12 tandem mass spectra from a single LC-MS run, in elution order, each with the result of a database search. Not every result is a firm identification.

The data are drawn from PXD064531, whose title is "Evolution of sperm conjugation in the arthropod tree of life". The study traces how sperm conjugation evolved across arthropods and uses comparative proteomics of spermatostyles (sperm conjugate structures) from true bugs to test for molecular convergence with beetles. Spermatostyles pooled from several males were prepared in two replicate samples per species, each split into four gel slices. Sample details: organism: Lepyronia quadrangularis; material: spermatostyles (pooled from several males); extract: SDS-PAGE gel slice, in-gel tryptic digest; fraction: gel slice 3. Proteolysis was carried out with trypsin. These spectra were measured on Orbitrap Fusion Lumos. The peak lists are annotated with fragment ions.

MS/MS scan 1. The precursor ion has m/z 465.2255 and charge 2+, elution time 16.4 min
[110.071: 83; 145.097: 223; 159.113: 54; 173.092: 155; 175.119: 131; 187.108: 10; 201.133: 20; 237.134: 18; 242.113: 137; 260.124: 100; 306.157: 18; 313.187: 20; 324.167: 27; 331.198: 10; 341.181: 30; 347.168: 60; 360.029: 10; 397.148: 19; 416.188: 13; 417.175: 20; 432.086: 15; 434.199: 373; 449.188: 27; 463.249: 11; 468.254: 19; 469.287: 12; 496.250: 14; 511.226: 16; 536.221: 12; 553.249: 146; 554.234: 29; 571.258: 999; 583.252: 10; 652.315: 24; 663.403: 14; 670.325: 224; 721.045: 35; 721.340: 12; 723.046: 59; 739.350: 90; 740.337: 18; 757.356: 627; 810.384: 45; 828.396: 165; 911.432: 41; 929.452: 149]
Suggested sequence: no peptide assigned
Neutral mass: 928.436 Da

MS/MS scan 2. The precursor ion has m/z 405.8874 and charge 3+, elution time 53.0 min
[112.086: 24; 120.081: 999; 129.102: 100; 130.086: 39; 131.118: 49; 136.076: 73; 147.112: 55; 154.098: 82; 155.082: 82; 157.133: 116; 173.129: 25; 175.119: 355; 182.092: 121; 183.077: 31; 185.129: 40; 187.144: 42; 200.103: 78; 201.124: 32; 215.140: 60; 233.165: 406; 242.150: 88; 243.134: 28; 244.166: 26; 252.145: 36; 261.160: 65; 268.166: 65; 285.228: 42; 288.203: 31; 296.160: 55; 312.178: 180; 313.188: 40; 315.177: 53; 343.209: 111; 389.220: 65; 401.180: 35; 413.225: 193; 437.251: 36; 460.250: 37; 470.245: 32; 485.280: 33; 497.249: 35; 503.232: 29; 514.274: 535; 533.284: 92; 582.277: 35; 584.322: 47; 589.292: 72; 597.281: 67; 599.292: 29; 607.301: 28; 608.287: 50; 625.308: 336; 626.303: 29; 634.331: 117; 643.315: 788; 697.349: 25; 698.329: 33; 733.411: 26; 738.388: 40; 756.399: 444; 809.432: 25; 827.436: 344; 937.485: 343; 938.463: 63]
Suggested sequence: none found
Neutral mass: 1214.640 Da

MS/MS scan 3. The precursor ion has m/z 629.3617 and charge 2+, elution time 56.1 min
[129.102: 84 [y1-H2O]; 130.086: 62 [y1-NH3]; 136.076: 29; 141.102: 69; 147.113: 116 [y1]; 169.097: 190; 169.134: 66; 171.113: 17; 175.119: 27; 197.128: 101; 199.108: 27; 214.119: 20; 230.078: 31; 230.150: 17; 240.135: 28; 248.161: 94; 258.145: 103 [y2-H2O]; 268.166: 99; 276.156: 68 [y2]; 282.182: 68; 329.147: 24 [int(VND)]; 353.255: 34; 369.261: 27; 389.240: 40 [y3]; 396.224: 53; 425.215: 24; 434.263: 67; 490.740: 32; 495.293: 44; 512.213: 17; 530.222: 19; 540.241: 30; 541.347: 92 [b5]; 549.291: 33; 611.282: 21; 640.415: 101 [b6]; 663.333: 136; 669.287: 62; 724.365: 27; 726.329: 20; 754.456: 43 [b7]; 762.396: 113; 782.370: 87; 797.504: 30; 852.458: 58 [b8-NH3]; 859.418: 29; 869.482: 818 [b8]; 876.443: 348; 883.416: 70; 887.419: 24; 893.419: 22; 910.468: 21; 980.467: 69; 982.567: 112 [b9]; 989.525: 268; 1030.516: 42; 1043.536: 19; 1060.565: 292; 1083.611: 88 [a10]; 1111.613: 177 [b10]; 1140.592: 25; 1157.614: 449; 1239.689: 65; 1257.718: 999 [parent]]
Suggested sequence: R(+14.02)LVSAVNDIEK [about even, 45%]
Neutral mass: 1256.709 Da

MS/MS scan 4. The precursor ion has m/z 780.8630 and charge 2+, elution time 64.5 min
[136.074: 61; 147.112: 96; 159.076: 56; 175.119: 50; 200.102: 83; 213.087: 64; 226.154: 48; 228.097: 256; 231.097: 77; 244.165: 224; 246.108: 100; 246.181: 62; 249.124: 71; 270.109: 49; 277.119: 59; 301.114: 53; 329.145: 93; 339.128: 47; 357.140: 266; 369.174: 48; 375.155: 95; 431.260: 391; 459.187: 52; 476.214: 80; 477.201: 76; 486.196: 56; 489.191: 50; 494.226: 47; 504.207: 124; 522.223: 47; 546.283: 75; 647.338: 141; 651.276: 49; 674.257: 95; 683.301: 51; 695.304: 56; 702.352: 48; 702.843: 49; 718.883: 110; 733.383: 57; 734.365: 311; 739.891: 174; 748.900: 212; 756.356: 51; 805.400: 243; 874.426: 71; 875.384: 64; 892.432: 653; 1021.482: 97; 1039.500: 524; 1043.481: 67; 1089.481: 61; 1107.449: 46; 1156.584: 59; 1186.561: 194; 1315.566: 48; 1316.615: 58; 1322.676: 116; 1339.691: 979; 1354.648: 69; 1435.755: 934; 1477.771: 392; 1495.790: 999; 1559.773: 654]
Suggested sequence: no peptide assigned
Neutral mass: 1559.711 Da

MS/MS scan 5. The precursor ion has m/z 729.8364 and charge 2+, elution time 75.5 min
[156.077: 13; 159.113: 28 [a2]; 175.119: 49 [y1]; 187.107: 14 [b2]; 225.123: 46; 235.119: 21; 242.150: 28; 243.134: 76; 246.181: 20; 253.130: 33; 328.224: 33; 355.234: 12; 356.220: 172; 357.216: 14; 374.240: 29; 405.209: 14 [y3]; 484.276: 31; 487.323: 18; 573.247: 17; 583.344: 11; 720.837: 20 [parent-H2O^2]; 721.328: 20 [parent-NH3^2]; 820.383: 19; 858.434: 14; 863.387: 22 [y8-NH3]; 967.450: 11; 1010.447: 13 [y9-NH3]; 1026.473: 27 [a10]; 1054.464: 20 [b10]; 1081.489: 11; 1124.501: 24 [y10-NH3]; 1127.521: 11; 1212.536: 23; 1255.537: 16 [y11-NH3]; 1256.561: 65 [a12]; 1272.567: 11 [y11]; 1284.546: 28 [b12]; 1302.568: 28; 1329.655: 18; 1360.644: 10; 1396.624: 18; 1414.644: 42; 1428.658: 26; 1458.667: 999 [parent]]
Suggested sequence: SVMNFPIGGETER, carrying a sodium ion in place of a proton (+21.982 Da) at an undetermined site [less likely, 35%]
Neutral mass: 1457.658 Da

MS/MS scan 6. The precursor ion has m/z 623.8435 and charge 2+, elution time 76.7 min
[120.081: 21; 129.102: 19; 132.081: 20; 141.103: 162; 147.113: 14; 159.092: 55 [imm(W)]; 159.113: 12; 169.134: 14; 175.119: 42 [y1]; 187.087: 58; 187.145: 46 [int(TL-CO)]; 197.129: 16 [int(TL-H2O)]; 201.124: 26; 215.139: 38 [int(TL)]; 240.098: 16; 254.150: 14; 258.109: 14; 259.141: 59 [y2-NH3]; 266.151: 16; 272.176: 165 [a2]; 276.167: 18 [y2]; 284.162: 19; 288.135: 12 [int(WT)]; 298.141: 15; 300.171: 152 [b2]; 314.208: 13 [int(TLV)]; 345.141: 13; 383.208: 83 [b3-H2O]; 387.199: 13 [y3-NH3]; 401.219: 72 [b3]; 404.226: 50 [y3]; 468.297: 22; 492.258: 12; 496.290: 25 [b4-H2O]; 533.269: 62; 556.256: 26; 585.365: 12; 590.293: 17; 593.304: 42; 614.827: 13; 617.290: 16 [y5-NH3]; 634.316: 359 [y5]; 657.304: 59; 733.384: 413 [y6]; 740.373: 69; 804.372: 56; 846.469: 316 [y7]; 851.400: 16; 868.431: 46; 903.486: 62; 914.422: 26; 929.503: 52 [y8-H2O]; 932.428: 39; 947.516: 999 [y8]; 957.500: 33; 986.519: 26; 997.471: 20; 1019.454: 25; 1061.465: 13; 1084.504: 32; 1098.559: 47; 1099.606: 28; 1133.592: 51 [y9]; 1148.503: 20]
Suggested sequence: LWTLVSE(+14.02)QTR [about even, 50%]
Neutral mass: 1245.672 Da

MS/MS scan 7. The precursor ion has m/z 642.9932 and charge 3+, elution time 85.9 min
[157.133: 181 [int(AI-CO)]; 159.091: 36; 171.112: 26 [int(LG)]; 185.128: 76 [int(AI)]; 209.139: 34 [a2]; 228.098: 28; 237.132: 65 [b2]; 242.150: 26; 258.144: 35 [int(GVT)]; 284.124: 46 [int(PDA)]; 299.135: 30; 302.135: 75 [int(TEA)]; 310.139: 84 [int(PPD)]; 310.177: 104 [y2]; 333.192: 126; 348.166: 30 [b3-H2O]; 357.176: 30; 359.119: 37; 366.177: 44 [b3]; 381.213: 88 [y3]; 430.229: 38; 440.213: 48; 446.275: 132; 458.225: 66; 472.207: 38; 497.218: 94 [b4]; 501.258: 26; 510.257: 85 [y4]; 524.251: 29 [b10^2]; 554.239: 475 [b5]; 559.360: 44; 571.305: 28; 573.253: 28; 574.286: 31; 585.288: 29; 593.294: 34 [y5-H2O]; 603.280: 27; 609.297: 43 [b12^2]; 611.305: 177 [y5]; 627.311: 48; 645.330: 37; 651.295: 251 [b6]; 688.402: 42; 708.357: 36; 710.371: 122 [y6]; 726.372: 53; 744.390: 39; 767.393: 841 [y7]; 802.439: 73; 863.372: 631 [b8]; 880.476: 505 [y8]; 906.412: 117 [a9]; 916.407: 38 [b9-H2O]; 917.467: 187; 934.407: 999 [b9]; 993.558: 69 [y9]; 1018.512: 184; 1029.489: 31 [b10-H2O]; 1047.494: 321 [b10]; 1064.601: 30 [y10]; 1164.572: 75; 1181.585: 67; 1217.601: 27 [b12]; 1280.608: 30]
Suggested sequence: HVEMGPPDAILGVTEAYK [almost certain, 99%]
Calculated mass: 1925.9557 Da; Neutral mass: 1925.958 Da; Cleavage: one end was not made by the enzyme

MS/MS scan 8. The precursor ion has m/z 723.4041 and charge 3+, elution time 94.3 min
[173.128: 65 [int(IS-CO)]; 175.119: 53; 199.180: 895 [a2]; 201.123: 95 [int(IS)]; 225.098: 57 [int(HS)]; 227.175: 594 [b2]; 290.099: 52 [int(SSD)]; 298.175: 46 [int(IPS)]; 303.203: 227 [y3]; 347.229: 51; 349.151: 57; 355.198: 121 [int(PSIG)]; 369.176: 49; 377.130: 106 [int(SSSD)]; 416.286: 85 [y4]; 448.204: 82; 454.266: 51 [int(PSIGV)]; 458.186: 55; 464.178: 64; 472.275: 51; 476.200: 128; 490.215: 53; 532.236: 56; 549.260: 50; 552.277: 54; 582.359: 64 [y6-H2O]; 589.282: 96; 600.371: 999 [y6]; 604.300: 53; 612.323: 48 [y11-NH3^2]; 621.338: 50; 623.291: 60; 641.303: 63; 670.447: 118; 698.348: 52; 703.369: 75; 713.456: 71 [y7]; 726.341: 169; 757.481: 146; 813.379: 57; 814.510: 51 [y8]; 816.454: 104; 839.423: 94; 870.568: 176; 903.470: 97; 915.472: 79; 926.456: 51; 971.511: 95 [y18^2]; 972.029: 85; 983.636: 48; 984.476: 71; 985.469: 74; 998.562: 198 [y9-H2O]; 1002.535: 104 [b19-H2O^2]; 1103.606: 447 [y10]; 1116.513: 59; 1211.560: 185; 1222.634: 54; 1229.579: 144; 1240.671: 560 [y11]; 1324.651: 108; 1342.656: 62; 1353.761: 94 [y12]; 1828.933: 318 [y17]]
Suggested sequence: LLISSSDVIHSW(+15.99)TIPSIGVK [more likely than not, 75%]
Neutral mass: 2167.190 Da

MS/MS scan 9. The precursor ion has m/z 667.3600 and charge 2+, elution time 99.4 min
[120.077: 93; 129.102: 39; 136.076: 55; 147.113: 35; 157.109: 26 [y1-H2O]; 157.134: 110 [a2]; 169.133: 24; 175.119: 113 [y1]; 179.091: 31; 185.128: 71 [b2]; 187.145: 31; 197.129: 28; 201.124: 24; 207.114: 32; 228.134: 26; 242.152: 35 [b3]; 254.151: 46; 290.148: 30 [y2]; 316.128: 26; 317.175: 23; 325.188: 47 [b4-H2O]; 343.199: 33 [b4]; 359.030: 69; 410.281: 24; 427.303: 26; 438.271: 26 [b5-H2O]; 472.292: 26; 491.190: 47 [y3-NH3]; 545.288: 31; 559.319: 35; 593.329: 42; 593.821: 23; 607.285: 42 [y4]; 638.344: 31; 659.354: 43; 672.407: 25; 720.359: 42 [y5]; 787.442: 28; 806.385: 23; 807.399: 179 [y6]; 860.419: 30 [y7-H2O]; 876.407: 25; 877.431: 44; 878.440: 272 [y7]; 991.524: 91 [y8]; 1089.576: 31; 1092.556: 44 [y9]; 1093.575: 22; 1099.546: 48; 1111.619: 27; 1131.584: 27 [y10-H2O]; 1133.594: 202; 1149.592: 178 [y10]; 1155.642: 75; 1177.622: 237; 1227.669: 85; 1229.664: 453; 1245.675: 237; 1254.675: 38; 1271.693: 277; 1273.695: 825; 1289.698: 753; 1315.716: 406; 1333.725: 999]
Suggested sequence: ALGTLASLVW(+31.99)DR [highly likely, 90%]
Calculated mass: 1332.7038 Da; Neutral mass: 1332.705 Da

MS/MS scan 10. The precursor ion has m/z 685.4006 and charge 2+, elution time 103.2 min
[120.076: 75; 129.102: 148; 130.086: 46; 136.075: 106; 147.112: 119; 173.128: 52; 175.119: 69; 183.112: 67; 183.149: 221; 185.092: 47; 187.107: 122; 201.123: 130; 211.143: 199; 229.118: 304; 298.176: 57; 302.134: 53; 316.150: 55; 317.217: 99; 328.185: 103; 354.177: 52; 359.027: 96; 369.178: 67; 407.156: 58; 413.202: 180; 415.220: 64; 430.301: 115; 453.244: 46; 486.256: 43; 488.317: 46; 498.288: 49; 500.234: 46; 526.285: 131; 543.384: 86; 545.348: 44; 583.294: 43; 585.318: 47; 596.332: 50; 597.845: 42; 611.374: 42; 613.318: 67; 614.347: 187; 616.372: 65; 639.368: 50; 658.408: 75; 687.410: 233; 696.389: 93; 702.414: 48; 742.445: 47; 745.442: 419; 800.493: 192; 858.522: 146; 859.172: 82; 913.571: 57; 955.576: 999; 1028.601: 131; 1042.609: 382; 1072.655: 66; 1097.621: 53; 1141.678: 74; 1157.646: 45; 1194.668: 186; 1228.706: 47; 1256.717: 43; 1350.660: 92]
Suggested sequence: no peptide assigned
Neutral mass: 1368.787 Da

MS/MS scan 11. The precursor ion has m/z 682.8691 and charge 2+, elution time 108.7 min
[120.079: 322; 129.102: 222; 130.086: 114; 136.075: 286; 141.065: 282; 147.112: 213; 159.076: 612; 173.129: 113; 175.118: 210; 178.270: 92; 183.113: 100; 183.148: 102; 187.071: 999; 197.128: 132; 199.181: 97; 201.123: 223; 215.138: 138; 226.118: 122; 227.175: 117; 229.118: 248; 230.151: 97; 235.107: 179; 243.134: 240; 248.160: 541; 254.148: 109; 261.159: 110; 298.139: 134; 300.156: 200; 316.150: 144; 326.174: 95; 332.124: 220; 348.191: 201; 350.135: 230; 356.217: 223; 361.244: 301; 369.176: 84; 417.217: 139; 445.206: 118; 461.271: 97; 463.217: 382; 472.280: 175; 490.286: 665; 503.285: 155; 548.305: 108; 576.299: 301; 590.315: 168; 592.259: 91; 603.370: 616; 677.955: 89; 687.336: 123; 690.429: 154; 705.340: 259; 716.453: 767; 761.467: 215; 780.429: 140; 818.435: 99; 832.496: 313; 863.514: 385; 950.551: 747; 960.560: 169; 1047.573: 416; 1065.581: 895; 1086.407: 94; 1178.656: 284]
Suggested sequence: none found
Neutral mass: 1363.724 Da

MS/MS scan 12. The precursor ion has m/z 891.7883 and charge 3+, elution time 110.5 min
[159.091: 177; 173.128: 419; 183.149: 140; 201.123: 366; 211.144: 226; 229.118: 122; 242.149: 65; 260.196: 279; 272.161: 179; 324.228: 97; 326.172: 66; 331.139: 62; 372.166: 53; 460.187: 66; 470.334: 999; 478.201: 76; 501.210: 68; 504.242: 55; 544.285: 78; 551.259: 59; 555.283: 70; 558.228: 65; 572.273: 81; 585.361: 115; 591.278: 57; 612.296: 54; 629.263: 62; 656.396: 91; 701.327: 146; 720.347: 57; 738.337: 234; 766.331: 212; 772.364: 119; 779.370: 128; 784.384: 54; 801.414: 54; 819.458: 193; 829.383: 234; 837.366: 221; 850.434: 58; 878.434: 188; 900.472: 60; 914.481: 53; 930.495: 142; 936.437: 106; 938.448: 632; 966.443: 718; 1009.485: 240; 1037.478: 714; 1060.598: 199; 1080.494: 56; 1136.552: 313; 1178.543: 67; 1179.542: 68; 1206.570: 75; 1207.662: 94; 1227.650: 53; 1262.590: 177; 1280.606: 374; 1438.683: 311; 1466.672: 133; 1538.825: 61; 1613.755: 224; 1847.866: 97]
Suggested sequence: unknown
Neutral mass: 2672.343 Da